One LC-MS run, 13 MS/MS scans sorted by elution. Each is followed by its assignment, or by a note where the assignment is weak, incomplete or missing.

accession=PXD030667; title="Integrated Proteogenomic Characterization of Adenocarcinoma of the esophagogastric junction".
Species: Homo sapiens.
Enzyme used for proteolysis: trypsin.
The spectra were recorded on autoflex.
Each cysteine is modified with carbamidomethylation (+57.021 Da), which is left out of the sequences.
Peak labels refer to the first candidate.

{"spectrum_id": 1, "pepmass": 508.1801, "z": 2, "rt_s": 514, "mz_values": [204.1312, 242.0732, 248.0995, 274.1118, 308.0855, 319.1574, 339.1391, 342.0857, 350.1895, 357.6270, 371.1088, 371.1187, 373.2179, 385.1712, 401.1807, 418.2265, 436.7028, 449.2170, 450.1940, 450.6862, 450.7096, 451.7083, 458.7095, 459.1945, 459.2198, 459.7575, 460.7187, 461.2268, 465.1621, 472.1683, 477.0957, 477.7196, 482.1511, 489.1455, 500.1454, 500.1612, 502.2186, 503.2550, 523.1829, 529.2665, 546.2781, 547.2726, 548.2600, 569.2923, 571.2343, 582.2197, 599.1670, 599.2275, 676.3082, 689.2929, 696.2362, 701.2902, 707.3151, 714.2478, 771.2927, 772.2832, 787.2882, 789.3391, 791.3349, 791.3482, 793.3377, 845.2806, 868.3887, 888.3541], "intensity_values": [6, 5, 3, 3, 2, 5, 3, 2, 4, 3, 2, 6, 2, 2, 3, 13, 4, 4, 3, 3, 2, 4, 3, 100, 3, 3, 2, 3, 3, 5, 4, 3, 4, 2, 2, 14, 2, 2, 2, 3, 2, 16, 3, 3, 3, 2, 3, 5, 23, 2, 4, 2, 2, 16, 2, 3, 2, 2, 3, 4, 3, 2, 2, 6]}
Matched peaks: 204.1312 y2 +GK | 319.1574 y3 +D | 418.2265 y4 +V | 547.2726 y5 +E | 676.3082 y6 +E | 791.3482 y7 +D | 529.2665 y5-H2O | 242.0732 b3-H3PO4 | 371.1187 b4-H3PO4 | 500.1612 b5-H3PO4 | 599.2275 b6-H3PO4 | 714.2478 b7-H3PO4 | 771.2927 b8-H3PO4 | 459.1945 precursor-H3PO4²⁺
Ranking:
* GS(ph)DEEVDGK (secure)
Backbone bonds with an ion: 6 of 8
Order not shown by the fragments: G1-S2, G8-K9

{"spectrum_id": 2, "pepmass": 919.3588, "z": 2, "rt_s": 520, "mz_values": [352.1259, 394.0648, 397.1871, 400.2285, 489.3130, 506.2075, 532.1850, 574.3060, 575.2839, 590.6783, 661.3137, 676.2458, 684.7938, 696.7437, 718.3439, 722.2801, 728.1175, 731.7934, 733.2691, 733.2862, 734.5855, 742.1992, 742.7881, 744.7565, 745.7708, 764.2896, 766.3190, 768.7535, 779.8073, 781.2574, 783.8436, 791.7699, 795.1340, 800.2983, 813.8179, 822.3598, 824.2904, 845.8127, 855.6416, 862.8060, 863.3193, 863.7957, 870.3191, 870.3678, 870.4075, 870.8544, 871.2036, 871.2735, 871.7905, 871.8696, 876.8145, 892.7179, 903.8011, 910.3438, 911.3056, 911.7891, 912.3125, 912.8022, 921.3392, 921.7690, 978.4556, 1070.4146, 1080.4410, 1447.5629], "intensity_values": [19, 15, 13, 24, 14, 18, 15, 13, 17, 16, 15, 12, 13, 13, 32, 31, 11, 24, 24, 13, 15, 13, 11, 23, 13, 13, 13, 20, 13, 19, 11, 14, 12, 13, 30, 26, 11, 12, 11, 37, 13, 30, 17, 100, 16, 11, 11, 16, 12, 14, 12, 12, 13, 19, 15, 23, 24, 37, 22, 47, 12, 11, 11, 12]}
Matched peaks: 400.2285 y4 | 661.3137 y7 +SSS | 718.3439 y8 +G | 779.8073 y18-H2O²⁺ | 676.2458 b9-H2O | 870.3678 precursor-H3PO4²⁺ | 910.3438 precursor-H2O²⁺
Ranking:
* SSSSGSGSGSTS(ph)AGSSSPGAR (outside chance)
* SSSSGSGSGS(ph)TSAGSSSPGAR (outside chance)
* SSSSGSGS(ph)GSTSAGSSSPGAR (outside chance)
* SSSSGSGSGST(ph)SAGSSSPGAR (outside chance)
The site of the modification is ambiguous.

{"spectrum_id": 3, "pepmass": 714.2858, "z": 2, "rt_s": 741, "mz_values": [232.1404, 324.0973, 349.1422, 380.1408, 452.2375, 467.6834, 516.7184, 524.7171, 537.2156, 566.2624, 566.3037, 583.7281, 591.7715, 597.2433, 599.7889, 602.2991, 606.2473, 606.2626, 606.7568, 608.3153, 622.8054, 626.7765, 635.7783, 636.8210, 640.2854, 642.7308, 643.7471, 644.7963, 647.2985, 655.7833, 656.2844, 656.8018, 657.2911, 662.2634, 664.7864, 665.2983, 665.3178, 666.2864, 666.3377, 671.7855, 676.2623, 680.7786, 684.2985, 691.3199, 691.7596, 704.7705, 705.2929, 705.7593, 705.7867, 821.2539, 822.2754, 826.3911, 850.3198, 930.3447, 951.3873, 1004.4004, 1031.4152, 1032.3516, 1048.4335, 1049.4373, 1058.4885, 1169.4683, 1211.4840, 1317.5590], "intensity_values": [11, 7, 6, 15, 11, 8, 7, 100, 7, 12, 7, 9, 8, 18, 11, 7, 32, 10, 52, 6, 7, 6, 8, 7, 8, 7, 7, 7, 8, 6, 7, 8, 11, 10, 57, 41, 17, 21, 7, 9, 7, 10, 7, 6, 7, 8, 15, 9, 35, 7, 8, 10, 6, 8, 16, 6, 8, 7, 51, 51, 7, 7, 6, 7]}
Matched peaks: 232.1404 y2 +GR | 850.3198 y6 | 951.3873 y7 +T | 1048.4335 y8 +P | 524.7171 y8²⁺ | 1211.4840 y9 +Y | 606.2473 y9²⁺ | 380.1408 b3 +SEY | 821.2539 b6 +PTY(ph) | 452.2375 y4-H2O | 467.6834 y7-NH3²⁺ | 1031.4152 y8-NH3 | 597.2433 y9-H2O²⁺ | 662.2634 y10-NH3²⁺ | 665.2983 precursor-H3PO4²⁺ | 705.2929 precursor-H2O²⁺ | 705.7867 precursor-NH3²⁺ | 1049.4373 y8 isotope
Ranking:
* SEYPTY(ph)HTHGR (probable)
Backbone bonds with an ion: 6 of 10
Order not shown by the fragments: S1-E2, H7-H9, G10-R11

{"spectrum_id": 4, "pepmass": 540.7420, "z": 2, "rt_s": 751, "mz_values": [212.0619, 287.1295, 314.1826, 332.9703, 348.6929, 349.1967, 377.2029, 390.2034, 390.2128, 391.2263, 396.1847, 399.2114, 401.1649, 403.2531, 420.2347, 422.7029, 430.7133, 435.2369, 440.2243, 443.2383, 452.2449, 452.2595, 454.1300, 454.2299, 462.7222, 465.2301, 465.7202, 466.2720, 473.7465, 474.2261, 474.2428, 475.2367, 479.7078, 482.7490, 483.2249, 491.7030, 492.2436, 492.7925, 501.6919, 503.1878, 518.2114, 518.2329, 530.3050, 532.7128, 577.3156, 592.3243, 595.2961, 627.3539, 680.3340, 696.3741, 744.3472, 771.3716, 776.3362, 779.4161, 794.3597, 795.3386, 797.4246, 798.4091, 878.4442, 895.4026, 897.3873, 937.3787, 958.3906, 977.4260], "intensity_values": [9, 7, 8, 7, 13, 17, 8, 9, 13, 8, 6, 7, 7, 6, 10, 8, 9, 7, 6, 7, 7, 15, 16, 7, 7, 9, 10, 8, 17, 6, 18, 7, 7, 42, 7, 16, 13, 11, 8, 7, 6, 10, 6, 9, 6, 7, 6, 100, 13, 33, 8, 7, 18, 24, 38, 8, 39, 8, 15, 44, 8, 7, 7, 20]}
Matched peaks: 530.3050 y4 | 627.3539 y5 +P | 314.1826 y5²⁺ | 794.3597 y6 +S(ph) | 895.4026 y7 +T | 287.1295 b3 +NAT | 454.1300 b4 +S(ph) | 696.3741 y6-H3PO4 | 776.3362 y6-H2O | 348.6929 y6-H3PO4²⁺ | 797.4246 y7-H3PO4 | 399.2114 y7-H3PO4²⁺ | 680.3340 b7-H3PO4
Ranking:
* NATS(ph)PQVQR (secure)
Backbone bonds with an ion: 4 of 8
Order not shown by the fragments: N1-A2, Q6-R9

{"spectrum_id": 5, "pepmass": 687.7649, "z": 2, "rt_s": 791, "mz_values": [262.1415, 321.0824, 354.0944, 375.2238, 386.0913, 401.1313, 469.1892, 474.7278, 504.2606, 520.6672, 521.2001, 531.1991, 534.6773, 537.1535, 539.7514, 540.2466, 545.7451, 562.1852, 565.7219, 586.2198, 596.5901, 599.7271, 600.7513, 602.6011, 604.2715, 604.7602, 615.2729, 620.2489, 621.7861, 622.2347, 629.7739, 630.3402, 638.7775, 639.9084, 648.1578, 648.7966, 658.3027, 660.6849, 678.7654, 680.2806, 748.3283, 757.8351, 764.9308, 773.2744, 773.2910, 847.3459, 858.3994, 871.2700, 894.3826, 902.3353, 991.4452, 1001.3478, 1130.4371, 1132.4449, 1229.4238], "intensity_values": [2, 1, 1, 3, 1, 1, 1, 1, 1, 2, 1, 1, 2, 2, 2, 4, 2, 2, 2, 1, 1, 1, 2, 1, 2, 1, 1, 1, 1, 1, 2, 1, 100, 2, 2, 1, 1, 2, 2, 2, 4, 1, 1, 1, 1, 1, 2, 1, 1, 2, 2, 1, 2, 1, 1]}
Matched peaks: 262.1415 y2 +DK | 375.2238 y3 +L | 504.2606 y4 +E | 748.3283 y6 +ED | 991.4452 y8 +DK | 539.7514 y9²⁺ +S | 604.2715 y10²⁺ +E | 871.2700 b7 | 401.1313 b4-H3PO4 | 773.2910 b7-H3PO4 | 902.3353 b8-H3PO4 | 1130.4371 b10-H3PO4 | 565.7219 b10-H3PO4²⁺ | 638.7775 precursor-H3PO4²⁺ | 678.7654 precursor-H2O²⁺
Ranking:
* S(ph)ESDKEDELDK (secure)
Backbone bonds with an ion: 7 of 10
Order not shown by the fragments: D4-K5, E6-D7, D10-K11

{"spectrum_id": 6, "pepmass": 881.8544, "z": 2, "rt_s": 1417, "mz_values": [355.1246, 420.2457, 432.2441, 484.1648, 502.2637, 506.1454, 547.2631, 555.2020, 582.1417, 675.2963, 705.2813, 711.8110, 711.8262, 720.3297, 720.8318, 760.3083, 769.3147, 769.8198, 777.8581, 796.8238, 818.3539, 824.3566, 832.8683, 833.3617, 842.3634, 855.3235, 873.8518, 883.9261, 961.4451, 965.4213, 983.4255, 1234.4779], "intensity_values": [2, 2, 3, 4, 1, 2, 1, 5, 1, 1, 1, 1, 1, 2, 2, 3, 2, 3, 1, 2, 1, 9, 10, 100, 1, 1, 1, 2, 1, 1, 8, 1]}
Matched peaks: 420.2457 y4 | 502.2637 b4 | 855.3235 b7 +AS(ph)D | 832.8683 precursor-H3PO4²⁺
Ranking:
* KEMLAS(ph)DDEEDVSSK (uncertain)

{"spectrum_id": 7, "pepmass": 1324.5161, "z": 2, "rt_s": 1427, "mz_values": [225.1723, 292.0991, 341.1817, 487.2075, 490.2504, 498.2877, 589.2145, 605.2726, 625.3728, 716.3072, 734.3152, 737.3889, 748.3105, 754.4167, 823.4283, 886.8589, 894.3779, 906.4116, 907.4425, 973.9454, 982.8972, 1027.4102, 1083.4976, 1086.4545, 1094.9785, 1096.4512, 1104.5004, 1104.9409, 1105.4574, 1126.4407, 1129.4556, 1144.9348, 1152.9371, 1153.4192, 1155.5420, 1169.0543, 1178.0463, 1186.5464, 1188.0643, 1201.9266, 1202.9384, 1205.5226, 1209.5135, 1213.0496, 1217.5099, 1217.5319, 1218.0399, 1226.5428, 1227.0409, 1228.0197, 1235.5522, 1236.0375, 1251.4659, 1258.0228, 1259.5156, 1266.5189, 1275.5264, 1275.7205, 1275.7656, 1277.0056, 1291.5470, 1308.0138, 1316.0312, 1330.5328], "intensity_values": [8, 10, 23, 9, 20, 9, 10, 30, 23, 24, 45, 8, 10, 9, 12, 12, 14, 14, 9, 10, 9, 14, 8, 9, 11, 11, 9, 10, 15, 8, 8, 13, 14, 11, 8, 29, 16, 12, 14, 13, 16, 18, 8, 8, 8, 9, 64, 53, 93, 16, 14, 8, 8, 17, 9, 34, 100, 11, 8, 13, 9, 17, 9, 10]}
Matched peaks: 490.2504 y4 | 605.2726 y5 +D | 734.3152 y6 +E | 1129.4556 y9 +T(ph)TI | 1330.5328 y11 +SN | 341.1817 b3 +KPD | 625.3728 b6 +GVK | 754.4167 b7 +E | 1201.9266 b20²⁺ | 1251.4659 b21²⁺ +V | 716.3072 y6-H2O | 1027.4102 y17-H3PO4²⁺ | 1105.4574 y19-H3PO4²⁺ | 1202.9384 y20-H2O²⁺ | 737.3889 b7-NH3 | 823.4283 b8-H3PO4 | 1152.9371 b20-H3PO4²⁺ | 1275.5264 precursor-H3PO4²⁺ | 1316.0312 precursor-NH3²⁺
Ranking:
* KPDGVKES(ph)TES(ph)SNT(ph)TIEDEDVK (outside chance)
* KPDGVKES(ph)TES(ph)S(ph)NTTIEDEDVK (outside chance)
* KPDGVKES(ph)T(ph)ESSNT(ph)TIEDEDVK (outside chance)
* KPDGVKES(ph)TES(ph)SNTT(ph)IEDEDVK (outside chance)
The site of the modification is ambiguous.

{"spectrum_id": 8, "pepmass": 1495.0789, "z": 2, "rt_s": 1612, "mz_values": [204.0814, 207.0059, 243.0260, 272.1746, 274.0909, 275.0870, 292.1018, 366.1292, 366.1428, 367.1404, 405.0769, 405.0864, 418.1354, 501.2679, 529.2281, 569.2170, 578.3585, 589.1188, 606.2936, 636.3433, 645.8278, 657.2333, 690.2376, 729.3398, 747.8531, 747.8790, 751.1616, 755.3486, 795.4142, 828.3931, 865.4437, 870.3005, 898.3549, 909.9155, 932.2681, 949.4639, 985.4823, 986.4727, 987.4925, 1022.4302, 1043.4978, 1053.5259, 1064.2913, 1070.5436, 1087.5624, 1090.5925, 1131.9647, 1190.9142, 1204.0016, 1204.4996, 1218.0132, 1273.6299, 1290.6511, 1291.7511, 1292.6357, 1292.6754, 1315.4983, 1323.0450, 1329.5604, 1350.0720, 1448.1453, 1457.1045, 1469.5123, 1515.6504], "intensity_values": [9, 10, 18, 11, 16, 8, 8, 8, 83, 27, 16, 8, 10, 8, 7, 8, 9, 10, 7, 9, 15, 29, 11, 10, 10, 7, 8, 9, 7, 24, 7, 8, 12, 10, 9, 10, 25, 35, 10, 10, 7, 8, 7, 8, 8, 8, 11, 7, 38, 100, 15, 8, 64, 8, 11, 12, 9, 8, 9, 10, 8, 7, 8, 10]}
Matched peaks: nothing assigned
Ranking: unassigned

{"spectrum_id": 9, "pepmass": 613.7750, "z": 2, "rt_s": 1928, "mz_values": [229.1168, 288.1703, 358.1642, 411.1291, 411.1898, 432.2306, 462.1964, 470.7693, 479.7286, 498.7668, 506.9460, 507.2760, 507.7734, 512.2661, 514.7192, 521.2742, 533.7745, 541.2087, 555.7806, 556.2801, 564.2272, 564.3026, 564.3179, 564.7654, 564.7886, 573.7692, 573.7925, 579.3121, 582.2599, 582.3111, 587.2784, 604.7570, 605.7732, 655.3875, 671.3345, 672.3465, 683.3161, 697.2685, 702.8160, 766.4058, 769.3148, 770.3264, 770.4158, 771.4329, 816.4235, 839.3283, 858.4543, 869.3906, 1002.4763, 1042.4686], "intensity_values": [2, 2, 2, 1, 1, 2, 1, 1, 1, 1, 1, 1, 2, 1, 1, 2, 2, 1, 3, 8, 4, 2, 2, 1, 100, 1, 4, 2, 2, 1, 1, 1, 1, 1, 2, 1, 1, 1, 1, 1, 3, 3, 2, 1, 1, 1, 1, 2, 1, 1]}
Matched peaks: 541.2087 y5 | 769.3148 y7 +VE | 229.1168 b2 +DL | 358.1642 b3 +E | 671.3345 y7-H3PO4 | 770.4158 y8-H3PO4 | 604.7570 precursor-NH3²⁺
Ranking:
* DLEVVEGS(ph)AAR at M+1 (uncertain)

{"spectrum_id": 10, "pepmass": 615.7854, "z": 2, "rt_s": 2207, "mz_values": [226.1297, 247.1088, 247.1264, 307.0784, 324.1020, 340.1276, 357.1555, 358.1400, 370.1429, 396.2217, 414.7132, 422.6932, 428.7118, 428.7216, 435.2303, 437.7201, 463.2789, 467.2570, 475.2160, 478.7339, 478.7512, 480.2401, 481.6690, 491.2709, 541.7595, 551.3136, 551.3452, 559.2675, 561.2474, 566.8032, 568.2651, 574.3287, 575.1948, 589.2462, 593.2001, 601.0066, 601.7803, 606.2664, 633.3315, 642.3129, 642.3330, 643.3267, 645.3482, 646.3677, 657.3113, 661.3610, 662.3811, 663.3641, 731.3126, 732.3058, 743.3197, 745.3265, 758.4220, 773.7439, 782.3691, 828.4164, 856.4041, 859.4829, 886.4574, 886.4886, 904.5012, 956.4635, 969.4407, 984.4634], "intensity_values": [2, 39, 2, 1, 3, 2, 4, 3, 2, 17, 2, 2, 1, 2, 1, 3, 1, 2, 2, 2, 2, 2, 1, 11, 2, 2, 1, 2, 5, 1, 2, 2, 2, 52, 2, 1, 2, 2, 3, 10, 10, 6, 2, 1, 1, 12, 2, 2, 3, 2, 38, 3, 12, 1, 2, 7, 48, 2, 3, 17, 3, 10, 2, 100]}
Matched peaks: 247.1088 y2 +PM | 642.3330 y6 | 324.1020 b2 +RS(ph) | 589.2462 b5 +PPA | 743.3197 b7 +PG | 856.4041 b8 +L | 428.7118 b8²⁺ | 984.4634 b9 +Q | 357.1555 y3-H2O | 358.1400 y3-NH3 | 226.1297 b2-H3PO4 | 307.0784 b2-NH3 | 491.2709 b5-H3PO4 | 645.3482 b7-H3PO4 | 758.4220 b8-H3PO4 | 886.4886 b9-H3PO4 | 956.4635 a9 | 566.8032 precursor-H3PO4²⁺ | 396.2217 internal PGLQ
Ranking:
* RS(ph)PPAPGLQPM (secure)
Backbone bonds with an ion: 5 of 10
Order not shown by the fragments: R1-S2, P3-A5, P6-G7, P10-M11

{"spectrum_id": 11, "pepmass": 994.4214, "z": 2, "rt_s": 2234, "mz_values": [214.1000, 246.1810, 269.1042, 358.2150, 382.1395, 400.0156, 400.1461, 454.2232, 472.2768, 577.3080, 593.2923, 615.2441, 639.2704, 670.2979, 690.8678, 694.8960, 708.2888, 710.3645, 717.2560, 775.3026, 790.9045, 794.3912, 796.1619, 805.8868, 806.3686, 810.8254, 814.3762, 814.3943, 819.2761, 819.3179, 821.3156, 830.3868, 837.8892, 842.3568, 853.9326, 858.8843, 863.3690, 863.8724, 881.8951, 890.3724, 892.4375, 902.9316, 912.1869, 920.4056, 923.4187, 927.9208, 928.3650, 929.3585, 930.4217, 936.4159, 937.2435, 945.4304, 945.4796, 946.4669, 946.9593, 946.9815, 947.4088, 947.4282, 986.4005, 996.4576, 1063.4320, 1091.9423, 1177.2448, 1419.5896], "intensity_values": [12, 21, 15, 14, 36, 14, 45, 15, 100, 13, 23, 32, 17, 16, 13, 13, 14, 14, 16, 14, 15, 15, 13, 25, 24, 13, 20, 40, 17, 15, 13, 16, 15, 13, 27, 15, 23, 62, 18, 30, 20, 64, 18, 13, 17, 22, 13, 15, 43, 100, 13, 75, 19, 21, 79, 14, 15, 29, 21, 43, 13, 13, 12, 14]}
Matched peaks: 246.1810 y2 +VK | 472.2768 y4 +PE | 639.2704 y5 +S(ph) | 928.3650 y8 +DSS | 863.3690 y17²⁺ | 400.1461 b3 +MMH | 615.2441 b6 +GGT | 819.3179 b8 +GF | 890.3724 b9 +A | 708.2888 y6-H2O | 830.3868 y8-H3PO4 | 814.3943 y17-H3PO4²⁺ | 382.1395 b3-H2O | 929.3585 b10-H2O | 945.4304 precursor-H3PO4²⁺
Ranking:
* MMHGGTGFAGIDSSS(ph)PEVK (favoured)
* MMHGGTGFAGIDSS(ph)SPEVK (outside chance)
* MMHGGTGFAGIDS(ph)SSPEVK (outside chance)
The site of the modification is ambiguous.

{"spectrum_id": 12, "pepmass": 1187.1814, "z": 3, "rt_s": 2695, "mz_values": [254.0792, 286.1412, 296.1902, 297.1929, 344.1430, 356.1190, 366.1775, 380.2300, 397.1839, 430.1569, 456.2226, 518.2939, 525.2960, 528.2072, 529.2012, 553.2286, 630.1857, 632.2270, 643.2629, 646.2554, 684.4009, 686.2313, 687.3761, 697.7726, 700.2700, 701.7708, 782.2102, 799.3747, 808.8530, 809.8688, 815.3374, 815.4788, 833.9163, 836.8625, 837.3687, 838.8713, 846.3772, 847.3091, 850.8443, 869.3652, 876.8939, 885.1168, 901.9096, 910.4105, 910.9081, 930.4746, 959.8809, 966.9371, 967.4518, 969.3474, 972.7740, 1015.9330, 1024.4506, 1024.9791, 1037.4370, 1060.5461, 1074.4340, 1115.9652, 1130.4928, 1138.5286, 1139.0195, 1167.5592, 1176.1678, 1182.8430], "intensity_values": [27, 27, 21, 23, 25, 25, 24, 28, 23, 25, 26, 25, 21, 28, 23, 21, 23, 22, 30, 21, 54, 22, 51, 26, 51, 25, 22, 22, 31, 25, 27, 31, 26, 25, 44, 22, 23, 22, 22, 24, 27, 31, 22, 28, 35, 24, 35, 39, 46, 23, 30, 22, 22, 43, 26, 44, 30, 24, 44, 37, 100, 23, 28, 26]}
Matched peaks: nothing assigned
Ranking: unidentified

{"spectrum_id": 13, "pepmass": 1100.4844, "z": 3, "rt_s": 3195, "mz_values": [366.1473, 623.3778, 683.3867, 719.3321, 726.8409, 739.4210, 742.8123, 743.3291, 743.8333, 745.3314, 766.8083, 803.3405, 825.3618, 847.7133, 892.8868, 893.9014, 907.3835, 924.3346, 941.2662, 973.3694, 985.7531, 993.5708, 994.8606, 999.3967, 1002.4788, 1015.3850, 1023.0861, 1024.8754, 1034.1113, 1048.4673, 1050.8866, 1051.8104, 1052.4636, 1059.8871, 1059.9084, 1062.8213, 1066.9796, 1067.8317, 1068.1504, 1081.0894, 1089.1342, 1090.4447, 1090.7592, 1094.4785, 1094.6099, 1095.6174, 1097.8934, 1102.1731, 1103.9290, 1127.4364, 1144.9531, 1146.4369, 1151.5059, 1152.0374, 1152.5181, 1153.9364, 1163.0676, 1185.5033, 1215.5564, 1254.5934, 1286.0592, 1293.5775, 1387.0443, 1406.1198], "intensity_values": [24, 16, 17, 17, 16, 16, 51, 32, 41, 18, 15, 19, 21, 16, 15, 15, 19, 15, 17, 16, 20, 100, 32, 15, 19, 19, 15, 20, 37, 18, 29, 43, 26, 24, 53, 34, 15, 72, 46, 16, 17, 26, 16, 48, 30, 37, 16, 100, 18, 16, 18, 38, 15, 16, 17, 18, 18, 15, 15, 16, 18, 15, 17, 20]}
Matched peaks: 623.3778 y5 | 993.5708 y9 | 1094.6099 y10 +T | 683.3867 y13²⁺ +LAS | 1163.0676 y22²⁺ | 924.3346 b17²⁺ | 1059.9084 b20²⁺ +SLA | 1153.9364 b22²⁺ +ST | 766.8083 b15-H3PO4²⁺ | 1015.3850 b19-H2O²⁺ | 1050.8866 b20-H2O²⁺ | 1144.9531 b22-H2O²⁺ | 1387.0443 b27-NH3²⁺ | 1067.8317 precursor-H3PO4³⁺ | 1094.4785 precursor-H2O³⁺ | 1095.6174 y10 isotope
Ranking:
* TVSSDGCST(ph)PSREEGGCSLASTPATTLHLLQ (outside chance)
* TVSSDGCS(ph)TPSREEGGCSLASTPATTLHLLQ (outside chance)
* TVSS(ph)DGCSTPSREEGGCSLASTPATTLHLLQ (outside chance)
* TVS(ph)SDGCSTPSREEGGCSLASTPATTLHLLQ (outside chance)
The site of the modification is ambiguous.